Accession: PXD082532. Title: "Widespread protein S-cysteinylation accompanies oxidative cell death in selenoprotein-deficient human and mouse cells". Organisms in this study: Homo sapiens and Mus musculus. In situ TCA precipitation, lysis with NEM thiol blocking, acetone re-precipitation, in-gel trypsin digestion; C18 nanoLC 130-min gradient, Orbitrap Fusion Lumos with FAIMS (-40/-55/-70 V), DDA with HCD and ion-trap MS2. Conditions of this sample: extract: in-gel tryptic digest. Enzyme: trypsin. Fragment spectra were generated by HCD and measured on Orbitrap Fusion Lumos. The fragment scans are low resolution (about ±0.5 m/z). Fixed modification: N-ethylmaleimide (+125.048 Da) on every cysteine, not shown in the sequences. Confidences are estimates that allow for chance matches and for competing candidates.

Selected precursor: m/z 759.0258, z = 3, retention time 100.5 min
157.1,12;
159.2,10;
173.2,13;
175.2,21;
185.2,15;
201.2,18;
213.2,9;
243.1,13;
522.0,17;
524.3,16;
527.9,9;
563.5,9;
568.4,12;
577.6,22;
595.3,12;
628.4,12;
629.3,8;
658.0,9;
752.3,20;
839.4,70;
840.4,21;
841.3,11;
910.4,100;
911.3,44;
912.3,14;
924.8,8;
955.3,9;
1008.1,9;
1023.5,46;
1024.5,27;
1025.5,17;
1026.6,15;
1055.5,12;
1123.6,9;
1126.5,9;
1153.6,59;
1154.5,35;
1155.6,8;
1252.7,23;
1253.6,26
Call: VTWAHPEFGQVLASCSFDR
How sure: 99%
Elemental formula: C103H147N27O30S | Bonds covered: 9 of 18 | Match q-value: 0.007 | Observed mass: 2274.056 Da
Explained peaks: y1-H2O+ = 157.1 | imm W = 159.2 | a2+ = 173.2 | y1+ = 175.2 | b2+ = 201.2 | y4+ = 524.3 | b10-H2O++ = 568.4 | b10++ = 577.6 | b5+ = 595.3 | y5+ = 752.3 | y6+ = 839.4 | y6+ M+1 = 840.4 | y7+ = 910.4 | y7+ M+1 = 911.3 | y8+ = 1023.5 | y8+ M+1 = 1024.5 | b10+ = 1153.6 | b10+ M+1 = 1154.5 | b11+ = 1252.7